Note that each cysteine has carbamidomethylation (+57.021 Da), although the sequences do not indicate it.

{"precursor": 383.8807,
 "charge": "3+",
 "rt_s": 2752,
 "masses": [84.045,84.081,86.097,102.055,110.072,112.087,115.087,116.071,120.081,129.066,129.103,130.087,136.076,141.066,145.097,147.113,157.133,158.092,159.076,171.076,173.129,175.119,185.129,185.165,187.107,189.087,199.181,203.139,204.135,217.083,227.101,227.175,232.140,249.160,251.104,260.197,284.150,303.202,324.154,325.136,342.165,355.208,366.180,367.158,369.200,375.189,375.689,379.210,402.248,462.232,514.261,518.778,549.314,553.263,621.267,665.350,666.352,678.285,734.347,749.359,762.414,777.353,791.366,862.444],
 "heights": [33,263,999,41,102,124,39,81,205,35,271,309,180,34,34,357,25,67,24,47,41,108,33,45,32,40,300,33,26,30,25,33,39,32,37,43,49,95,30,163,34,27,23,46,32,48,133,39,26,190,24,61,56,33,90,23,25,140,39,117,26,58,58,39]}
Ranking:
1. LIADRYDGVK (98%)
PTMs: none
Share of listed intensity explained: 56%
Bond coverage: 5 of 9
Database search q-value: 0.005
Order not shown by the fragments: A3-D4, R5-D7, G8-V9
Peak assignments: [(86.097, "imm(L/I)"), (147.113, "y1"), (130.087, "y1-NH3"), (199.181, "a2"), (129.103, "y1-H2O"), (84.081, "imm(K-NH3)"), (462.232, "y8++"), (136.076, "imm(Y)"), (112.087, "imm(R-NH3)"), (303.202, "y3"), (518.778, "y9++"), (227.175, "b2"), (185.129, "internal IA"), (369.200, "y6++"), (157.133, "internal IA-CO")]

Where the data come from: The study's record names Caenorhabditis elegans and Homo sapiens. The protease used was trypsin. Peptides were fragmented with HCD and the spectra were recorded on Q Exactive HF.